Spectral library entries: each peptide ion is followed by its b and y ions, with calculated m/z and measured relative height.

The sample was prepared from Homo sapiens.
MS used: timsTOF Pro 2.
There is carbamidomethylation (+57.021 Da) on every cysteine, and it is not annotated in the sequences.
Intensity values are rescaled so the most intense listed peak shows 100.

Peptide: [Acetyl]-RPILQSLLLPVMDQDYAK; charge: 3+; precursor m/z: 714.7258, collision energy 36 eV
381.21|100 y3
496.24|78 y4
533.75|81 y9++
624.30|13 y5
867.46|12 y15++
870.37|23 y7
1066.49|79 y9

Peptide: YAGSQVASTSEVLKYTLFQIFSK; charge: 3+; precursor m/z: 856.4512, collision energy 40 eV
235.11|55 b2
292.13|20 b3
379.16|42 b4
381.21|58 y3
494.30|20 y4
507.22|28 b5
606.29|33 b6
622.36|19 y5
637.86|36 y10++
677.33|40 b7
743.94|19 y12++
764.36|29 b8
769.42|38 y6
808.46|22 y13++
843.42|14 b16++
851.97|30 y14++
882.51|39 y7
902.50|27 y15++
946.01|47 y16++
973.50|17 b18++
981.53|100 y17++
983.56|15 y8
1031.07|40 y18++
1037.53|7 b19++
1081.48|34 b11
1095.10|8 y19++
1138.61|28 y20++
1146.62|35 y9
1167.12|40 y21++
1167.60|24 b21++
1180.55|17 b12
1202.64|43 y22++
1274.71|37 y10
1293.63|27 b13
1387.80|19 y11
1615.91|30 y13

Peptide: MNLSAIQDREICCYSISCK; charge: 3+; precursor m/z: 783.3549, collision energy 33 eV
246.09|81 b2
307.14|13 y2
359.17|15 b3
394.18|43 y3
446.21|56 b4
459.20|56 y7++
517.24|11 b5
539.21|27 y8++
594.29|46 y5
636.32|51 b11++
738.33|29 y11++
796.35|54 b13++
859.87|22 y13++
916.41|72 y14++
917.39|11 y7
951.93|26 y15++
995.45|97 y16++
1051.99|100 y17++
1109.01|36 y18++
1158.56|12 b10
1190.50|11 y9
1319.54|46 y10

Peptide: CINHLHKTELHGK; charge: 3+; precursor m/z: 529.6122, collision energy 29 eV
274.12|45 b2
341.19|75 y3
342.69|51 y6++
388.16|100 b3
454.28|71 y4
475.26|45 y8++
502.76|55 b8++
525.22|46 b4
567.28|60 b9++
583.32|69 y5
600.34|33 y10++
638.31|54 b5
657.36|77 y11++
684.37|56 y6
692.35|53 b11++
713.90|44 y12++
720.86|24 b12++
775.37|40 b6
812.46|28 y7
949.52|47 y8
1062.61|9 y9
1133.55|20 b9
1246.64|11 b10

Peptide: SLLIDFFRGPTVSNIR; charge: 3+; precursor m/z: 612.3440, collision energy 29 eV
201.12|84 b2
314.21|36 b3
427.29|42 b4
489.28|29 y4
573.82|37 b10++
573.82|60 y10++
588.35|69 y5
647.36|67 y11++
689.39|16 b6
689.39|66 y6
704.87|82 y12++
761.41|60 y13++
817.95|100 y14++
843.47|16 y8
874.50|38 y15++
992.56|29 b8

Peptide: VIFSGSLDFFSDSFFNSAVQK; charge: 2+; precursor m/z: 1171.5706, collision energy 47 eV
213.16|7 b2
275.17|33 y2
360.23|30 b3
374.24|50 y3
445.28|52 y4
447.26|30 b4
504.28|44 b5
532.31|41 y5
591.31|43 b6
646.35|84 y6
704.40|18 b7
793.42|10 y7
819.42|83 b8
940.49|18 y8
966.49|24 b9
1027.52|39 y9
1113.56|43 b10
1142.55|19 y10
1200.59|8 b11
1229.58|100 y11
1376.65|36 y12
1523.72|49 y13
1549.72|19 b14
1638.74|17 y14
1696.79|8 b15

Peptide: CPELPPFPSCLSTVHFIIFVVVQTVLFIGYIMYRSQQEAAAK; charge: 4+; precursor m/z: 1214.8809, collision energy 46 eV
258.09|44 b2
387.13|32 b3
500.22|100 b4
694.32|59 b6
808.40|18 y14++
832.42|15 y8
841.39|16 b7
1025.48|12 b9
1048.52|30 b18++
1208.64|25 y21++
1494.32|12 y26++

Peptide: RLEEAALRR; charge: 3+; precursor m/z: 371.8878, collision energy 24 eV
175.12|41 y1
270.19|66 b2
293.69|100 y5++
331.22|16 y2
358.21|36 y6++
399.24|48 b3
422.74|59 y7++
470.27|16 b8++
479.28|86 y8++
515.34|24 y4
528.28|69 b4
586.38|8 y5
599.31|45 b5
670.35|18 b6
783.44|29 b7
844.46|8 y7

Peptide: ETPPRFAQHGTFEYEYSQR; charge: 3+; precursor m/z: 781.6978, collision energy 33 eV
532.77|86 b9++
561.28|20 b10++
611.80|59 b11++
685.34|43 b12++
845.38|43 y6
974.42|22 y7
1121.49|100 y8
1222.54|96 y9
1279.56|45 y10

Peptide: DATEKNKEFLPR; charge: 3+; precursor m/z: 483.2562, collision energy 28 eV
272.17|85 y2
288.12|94 b3
385.26|14 y3
452.26|22 y7++
458.72|90 b8++
516.30|57 y8++
532.32|54 y4
545.26|52 b5
580.82|99 y9++
631.35|62 y10++
659.30|51 b6
661.37|100 y5
789.46|61 y6
903.50|62 y7
1160.64|16 y9

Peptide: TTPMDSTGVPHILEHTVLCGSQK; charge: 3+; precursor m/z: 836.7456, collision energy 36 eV
633.25|40 b6
692.34|71 y6
887.97|100 y16++
890.39|46 b9
892.46|15 y8
1029.51|17 y9
1039.52|77 y19++
1105.04|51 y20++
1153.57|31 y21++

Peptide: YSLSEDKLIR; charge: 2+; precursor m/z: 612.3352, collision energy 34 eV
288.20|66 y2
401.29|53 y3
529.38|100 y4
644.41|32 y5
695.29|28 b6
773.45|75 y6
860.48|77 y7
936.47|53 b8
973.57|46 y8
1049.55|57 b9
1060.60|53 y9

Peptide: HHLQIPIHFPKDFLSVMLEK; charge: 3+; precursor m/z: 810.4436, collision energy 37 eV
275.13|85 b2
276.16|12 y2
363.71|11 b6++
388.21|47 b3
389.24|50 y3
420.25|25 b7++
488.78|100 b8++
516.27|13 b4
520.28|33 y4
562.31|32 b9++
619.35|11 y5
629.35|53 b5
653.86|13 y11++
674.89|52 b11++
732.40|52 b12++
795.92|52 y13++
839.49|36 b7
862.48|42 b14++
900.99|41 y15++
966.53|39 y8
1021.56|24 y17++
1077.59|12 b18++
1078.10|67 y18++
1081.56|37 y9
1123.62|53 b9
1146.63|13 y19++
1306.71|13 y11